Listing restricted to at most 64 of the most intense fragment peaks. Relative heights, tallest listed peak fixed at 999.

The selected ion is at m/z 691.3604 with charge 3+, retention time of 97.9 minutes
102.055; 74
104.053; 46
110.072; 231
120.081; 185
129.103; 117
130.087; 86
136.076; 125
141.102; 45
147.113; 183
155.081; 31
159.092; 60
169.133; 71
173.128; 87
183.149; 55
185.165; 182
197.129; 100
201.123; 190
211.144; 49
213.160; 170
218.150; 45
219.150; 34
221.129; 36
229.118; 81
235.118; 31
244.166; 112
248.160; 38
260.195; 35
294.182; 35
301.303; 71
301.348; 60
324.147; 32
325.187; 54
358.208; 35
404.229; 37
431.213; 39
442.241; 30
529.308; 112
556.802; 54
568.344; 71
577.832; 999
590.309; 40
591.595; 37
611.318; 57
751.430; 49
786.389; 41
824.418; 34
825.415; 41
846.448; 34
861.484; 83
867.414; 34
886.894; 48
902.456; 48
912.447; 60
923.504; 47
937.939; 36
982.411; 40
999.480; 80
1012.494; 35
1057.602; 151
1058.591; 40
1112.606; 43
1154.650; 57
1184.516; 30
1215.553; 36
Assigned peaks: 102.055: immonium E; 110.072: immonium H; 120.081: immonium F; 129.103: y1-H2O; 130.087: y1-NH3; 147.113: y1; 169.133: a2; 197.129: b2; 248.160: y2; 611.318: y5; 825.415: y7; 912.447: y8; 999.480: y9; 1215.553: y11
Leading candidate: VPLPHSILSESSDVCLFTK
Chance of being right: 0.90
Modified residues: none | Elemental formula: C93H150N22O29S | Bond coverage: 8 of 18 | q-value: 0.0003 | Protein: Ribosomal L1 domain-containing protein 1 (Rsl1d1, Q8BVY0) | Protein positions: 82-100 | Taxon: Mus musculus | Measured neutral mass: 2071.059 Da | Order not fixed by the main ion series: V1-P2, L3-L8, S9-E10, D13-V14, C15-F17
Another precursor seems to contribute: DLPPVSGSIIWAK/2 at m/z 691.89, with 218.150: y2; 229.118: b2; 404.229: y3; 861.484: y8; 1057.602: y10; 1154.650: y11

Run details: The specimen is from Mus musculus. The sample: strain: C57BL/10J; extract: SDS lysate, MED FASP LysC and trypsin digest. Proteins were proteolysed with trypsin. Acquired on Q Exactive HF with HCD.